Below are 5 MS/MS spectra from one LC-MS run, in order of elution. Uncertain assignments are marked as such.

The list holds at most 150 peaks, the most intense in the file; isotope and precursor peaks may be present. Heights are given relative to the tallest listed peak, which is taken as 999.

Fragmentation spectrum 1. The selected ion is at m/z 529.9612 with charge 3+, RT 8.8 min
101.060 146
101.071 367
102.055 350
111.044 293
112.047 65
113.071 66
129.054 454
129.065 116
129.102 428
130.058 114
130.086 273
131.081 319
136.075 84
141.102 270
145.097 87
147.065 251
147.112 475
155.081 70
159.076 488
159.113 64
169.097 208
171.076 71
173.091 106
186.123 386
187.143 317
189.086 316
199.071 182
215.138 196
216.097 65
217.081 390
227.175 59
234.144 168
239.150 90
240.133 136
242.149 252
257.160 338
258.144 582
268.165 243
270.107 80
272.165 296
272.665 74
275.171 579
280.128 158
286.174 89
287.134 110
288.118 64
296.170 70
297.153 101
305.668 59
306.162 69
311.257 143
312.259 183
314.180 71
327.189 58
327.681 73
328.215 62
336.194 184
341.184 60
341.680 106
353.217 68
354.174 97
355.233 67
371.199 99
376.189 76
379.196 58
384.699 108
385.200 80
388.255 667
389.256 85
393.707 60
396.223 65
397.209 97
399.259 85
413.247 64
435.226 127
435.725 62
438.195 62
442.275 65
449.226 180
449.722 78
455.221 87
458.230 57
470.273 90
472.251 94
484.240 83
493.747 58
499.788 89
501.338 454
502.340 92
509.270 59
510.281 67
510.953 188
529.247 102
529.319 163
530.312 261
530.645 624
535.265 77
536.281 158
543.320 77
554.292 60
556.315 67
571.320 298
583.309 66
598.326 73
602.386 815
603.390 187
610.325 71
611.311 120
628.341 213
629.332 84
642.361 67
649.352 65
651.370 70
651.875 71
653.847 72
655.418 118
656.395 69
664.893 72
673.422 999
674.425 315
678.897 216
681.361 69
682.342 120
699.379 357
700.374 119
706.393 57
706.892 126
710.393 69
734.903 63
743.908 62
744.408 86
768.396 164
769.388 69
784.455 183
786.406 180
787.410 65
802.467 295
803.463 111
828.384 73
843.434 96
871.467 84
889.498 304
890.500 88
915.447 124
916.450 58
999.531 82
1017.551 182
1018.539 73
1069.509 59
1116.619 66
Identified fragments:
101.071: Imm-Q
102.055: Imm-E
129.065: int. GA
129.102: y_1-H2O
130.086: y_1-NH3
131.081: a_2
145.097: int. AT-CO
147.112: y_1
155.081: int. AT-H2O
159.076: b_2
173.091: int. AT
187.143: int. TL-CO
189.086: int. SE-CO
199.071: int. SE-H2O
215.138: int. TL
216.097: int. GAS
217.081: int. SE
227.175: int. LL
242.149: int. LQ
257.160: y_2-H2O
258.144: y_2-NH3
268.165: int. ATL-H2O
270.107: b_3-NH3
275.171: y_2
286.174: int. ATL
287.134: b_3
288.118: int. ASE
305.668: b_6-H2O++
306.162: b_6-NH3++
314.180: int. QK(+57.02)
341.184: b_7-H2O++
341.680: b_7-NH3++
355.233: int. LLQ
384.699: b_8-H2O++
385.200: b_8-H2O++ iso1
388.255: y_3
389.256: y_3 iso1
393.707: b_8++
399.259: int. ATLL
413.247: int. QK(+57.02)V
449.226: b_9-H2O++
449.722: b_9-NH3++
455.221: b_4-NH3
458.230: b_9++
470.273: int. GQK(+57.02)V
472.251: b_4
493.747: b_10++
501.338: y_4
502.340: y_4 iso1
535.265: b_11-H2O++
543.320: a_5
554.292: b_5-NH3
571.320: b_5
602.386: y_5
603.390: y_5 iso1
610.325: b_6-H2O
611.311: b_6-NH3
628.341: b_6
642.361: y_12-H2O++
651.370: y_12++
651.875: y_12++ iso1
655.418: y_6-H2O
656.395: y_6-NH3
673.422: y_6
674.425: y_6 iso1
681.361: b_7-H2O
682.342: b_7-NH3
699.379: b_7
706.393: y_13-H2O++
706.892: y_13-NH3++
734.903: y_14-H2O++
743.908: y_14++
744.408: y_14++ iso1
768.396: b_8-H2O
769.388: b_8-NH3
784.455: y_7-H2O
786.406: b_8
787.410: b_8 iso1
802.467: y_7
889.498: y_8
890.500: y_8 iso1
915.447: b_9
916.450: b_9 iso1
1017.551: y_10
1116.619: y_11
Matches:
1. TGQK(+57.02)VGASEATLLQK [0.75]

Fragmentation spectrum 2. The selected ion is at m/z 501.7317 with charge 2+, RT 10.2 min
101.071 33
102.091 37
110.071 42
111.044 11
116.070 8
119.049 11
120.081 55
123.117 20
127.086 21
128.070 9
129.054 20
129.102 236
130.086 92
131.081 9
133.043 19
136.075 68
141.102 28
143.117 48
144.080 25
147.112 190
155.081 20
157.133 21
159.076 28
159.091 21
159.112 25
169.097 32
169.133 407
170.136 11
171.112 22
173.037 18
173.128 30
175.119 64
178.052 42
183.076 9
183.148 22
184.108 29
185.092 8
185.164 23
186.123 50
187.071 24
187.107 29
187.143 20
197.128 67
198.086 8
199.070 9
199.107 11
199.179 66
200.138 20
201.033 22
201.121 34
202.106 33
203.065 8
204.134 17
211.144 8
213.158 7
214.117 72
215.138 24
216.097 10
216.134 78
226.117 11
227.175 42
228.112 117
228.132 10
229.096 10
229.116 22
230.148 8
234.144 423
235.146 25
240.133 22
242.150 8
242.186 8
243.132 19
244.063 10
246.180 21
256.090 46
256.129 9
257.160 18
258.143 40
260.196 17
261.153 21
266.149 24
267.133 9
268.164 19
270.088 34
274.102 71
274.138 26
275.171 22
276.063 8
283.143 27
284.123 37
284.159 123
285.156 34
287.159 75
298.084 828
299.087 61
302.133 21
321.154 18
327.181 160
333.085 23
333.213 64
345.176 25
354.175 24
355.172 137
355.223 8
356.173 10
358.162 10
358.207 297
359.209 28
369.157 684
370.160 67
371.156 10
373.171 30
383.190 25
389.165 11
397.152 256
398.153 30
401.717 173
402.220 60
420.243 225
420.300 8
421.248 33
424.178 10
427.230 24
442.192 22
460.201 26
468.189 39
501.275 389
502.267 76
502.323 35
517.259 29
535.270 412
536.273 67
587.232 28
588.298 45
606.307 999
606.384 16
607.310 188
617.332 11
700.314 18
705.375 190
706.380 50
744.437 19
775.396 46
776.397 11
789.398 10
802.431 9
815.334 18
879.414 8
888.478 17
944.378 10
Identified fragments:
127.086: int. GP-CO
129.102: y_1-H2O
130.086: y_1-NH3
143.117: int. VA-CO
147.112: y_1
155.081: int. GP
159.076: int. AD-CO
159.112: int. SV-CO
169.097: int. SV-H2O
169.133: int. PV-CO
170.136: int. PV-CO iso1
171.112: int. VA
173.037: a_2
187.071: int. AD
187.107: int. SV
197.128: int. PV
201.033: b_2
203.065: int. DS
216.134: y_2-H2O
234.144: y_2
235.146: y_2 iso1
256.090: int. ADS-H2O
256.129: int. SVS-H2O
268.164: int. PVA
270.088: a_3
274.102: int. ADS
274.138: int. SVS
284.123: int. DSV-H2O
298.084: b_3
299.087: b_3 iso1
302.133: int. DSV
333.213: y_3
369.157: a_4
370.160: a_4 iso1
373.171: int. VADS
383.190: int. PVAD
389.165: int. DSVS
397.152: b_4
398.153: b_4 iso1
401.717: y_8++
402.220: y_8++ iso1
420.243: y_4
421.248: y_4 iso1
468.189: b_5
517.259: y_5-H2O
535.270: y_5
536.273: y_5 iso1
588.298: y_6-H2O
606.307: y_6
607.310: y_6 iso1
705.375: y_7
706.380: y_7 iso1
802.431: y_8
Matches:
1. C(+39.99)GPVADSVSK [0.75]

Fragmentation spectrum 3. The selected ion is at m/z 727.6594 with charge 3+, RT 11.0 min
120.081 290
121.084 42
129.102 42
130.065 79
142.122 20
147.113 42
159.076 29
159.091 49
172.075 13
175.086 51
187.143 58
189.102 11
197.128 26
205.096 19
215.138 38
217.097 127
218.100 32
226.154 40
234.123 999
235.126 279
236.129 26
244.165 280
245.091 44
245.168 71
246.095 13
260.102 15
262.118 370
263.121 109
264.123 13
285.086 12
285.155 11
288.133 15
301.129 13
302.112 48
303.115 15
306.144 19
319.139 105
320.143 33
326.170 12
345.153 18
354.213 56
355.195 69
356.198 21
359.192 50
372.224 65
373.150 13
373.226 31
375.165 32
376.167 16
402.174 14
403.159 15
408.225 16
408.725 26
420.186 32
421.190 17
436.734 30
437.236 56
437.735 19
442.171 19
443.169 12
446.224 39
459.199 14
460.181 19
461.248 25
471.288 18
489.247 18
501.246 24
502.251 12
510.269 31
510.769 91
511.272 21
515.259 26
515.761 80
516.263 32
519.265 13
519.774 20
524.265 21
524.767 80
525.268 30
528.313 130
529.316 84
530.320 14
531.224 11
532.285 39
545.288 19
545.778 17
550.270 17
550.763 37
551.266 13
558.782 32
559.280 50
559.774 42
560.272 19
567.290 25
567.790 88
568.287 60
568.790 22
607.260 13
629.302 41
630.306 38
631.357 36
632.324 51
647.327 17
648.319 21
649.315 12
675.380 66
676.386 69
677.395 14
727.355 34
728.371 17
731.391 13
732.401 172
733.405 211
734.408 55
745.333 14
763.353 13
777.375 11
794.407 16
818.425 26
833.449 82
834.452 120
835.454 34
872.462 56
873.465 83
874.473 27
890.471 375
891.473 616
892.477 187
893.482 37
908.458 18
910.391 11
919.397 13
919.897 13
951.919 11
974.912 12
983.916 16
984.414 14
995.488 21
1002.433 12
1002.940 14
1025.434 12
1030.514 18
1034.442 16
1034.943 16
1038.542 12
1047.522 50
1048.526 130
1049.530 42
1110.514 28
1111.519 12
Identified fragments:
120.081: Imm-F
121.084: Imm-F iso1
129.102: y_1-H2O
147.113: y_1
187.143: a_2
197.128: b_2-H2O
215.138: b_2
326.170: b_3-H2O
359.192: y_3
446.224: y_4
545.288: y_5
632.324: y_6
731.391: y_7
818.425: y_8
910.391: y_17-H2O++
919.397: y_17++
919.897: y_17++ iso1
951.919: y_18-CH4SO++
974.912: y_18-H2O++
983.916: y_18++
984.414: y_18++ iso1
1025.434: y_19-H2O++
1034.442: y_19++
1034.943: y_19++ iso1
Matches:
1. ITEFSDHN(+0.98)GDVM(+15.99)SVSVSPDK [0.75]
2. ITEFSDHN(+0.98)GDVM(+15.99)SVSVSDPK [0.05]
Two adjacent residues could be the other way round.

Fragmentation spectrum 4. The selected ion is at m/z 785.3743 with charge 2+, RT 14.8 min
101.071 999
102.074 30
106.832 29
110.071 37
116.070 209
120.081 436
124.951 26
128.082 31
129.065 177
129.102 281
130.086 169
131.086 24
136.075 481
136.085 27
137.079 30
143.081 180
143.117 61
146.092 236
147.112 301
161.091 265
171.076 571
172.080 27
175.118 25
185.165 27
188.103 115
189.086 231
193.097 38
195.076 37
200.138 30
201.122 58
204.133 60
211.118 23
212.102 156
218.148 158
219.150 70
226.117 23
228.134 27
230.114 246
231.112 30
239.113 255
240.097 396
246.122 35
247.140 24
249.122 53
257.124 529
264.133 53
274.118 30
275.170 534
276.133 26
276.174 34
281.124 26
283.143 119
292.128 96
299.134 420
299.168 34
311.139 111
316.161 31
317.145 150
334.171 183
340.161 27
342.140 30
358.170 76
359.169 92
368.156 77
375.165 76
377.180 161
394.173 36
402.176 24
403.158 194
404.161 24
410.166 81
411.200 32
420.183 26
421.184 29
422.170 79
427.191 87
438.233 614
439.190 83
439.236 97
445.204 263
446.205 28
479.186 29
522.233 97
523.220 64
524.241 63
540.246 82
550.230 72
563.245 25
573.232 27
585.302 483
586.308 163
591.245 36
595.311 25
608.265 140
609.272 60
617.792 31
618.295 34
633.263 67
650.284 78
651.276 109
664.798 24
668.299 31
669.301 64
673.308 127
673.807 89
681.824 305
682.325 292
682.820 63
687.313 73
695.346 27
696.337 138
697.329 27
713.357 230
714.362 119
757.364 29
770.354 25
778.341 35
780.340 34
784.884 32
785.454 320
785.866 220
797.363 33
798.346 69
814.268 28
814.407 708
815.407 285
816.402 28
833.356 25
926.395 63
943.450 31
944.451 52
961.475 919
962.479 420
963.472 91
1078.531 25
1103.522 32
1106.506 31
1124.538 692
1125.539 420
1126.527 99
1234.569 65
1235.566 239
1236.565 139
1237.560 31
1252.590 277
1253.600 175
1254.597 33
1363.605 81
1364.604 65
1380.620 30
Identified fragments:
101.071: Imm-Q
102.074: Imm-Q iso1
120.081: Imm-F
129.065: int. GA
129.102: y_1-H2O
130.086: y_1-NH3
136.075: Imm-Y
137.079: Imm-Y iso1
147.112: y_1
161.091: a_2
171.076: b_2-H2O
172.080: b_2-H2O iso1
189.086: b_2
200.138: y_2-H2O
201.122: y_2-NH3
212.102: int. TQ-H2O
218.148: y_2
230.114: int. TQ
231.112: int. FT-H2O
249.122: int. FT
257.124: int. QQ
264.133: int. QY-CO
275.170: y_3
276.133: int. QF
276.174: y_3 iso1
283.143: int. YF-CO
292.128: int. QY
299.134: b_3-H2O
311.139: int. YF
317.145: b_3
340.161: int. TQQ-H2O
358.170: int. TQQ
359.169: int. FTQ-H2O
368.156: int. FYG
377.180: int. FTQ
420.183: int. QQY
427.191: b_4-H2O
438.233: y_4
439.236: y_4 iso1
445.204: b_4
446.205: b_4 iso1
540.246: int. QYFT
585.302: y_5
586.308: y_5 iso1
608.265: b_5
609.272: b_5 iso1
617.792: y_10-H2O++
618.295: y_10-H2O++ iso1
681.824: y_11-H2O++
682.325: y_11-H2O++ iso1
696.337: y_6-NH3
713.357: y_6
714.362: y_6 iso1
814.407: y_7
815.407: y_7 iso1
944.451: y_8-NH3
961.475: y_8
962.479: y_8 iso1
1124.538: y_9
1125.539: y_9 iso1
1235.566: y_10-NH3
1236.565: y_10-NH3 iso1
1237.560: y_10-NH3 iso2
1252.590: y_10
1253.600: y_10 iso1
1254.597: y_10 iso2
Matches:
1. STQQYFTQFYGAK with an M+1 precursor [0.99]

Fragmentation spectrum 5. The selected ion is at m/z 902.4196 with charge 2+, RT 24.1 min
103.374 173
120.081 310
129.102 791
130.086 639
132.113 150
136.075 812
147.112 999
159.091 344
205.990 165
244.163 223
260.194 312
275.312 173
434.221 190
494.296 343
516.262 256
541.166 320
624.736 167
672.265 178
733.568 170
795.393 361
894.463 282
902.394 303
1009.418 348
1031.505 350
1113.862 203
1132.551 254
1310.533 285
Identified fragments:
129.102: y_1-H2O
130.086: y_1-NH3
136.075: Imm-Y
147.112: y_1
159.091: Imm-W
260.194: y_2
494.296: y_4
516.262: y_8++
541.166: b_4-H2O
672.265: b_5
795.393: y_6
894.463: y_7
1009.418: b_8
1031.505: y_8
1132.551: y_9
1310.533: b_10
Matches:
1. (+27.99)-NWDDITHVWDYALK [0.85]

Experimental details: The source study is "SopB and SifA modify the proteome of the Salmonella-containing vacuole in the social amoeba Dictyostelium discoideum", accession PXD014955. Organisms in this study: Dictyostelium discoideum and Salmonella enterica subsp. enterica serovar Typhimurium str. 14028S. The study asks how the Salmonella Typhimurium effectors SopB and SifA remodel the Salmonella-containing vacuole in the amoeba Dictyostelium discoideum. Fractions enriched in the vacuoles were isolated from amoebae infected with wild-type, sopB or sifA bacteria and analysed by gel-fractionated shotgun proteomics. Recorded for this sample: fraction: gel slice 7. Proteolytic enzyme: trypsin. Mass spectrometer: Q Exactive. Fragmentation method: HCD.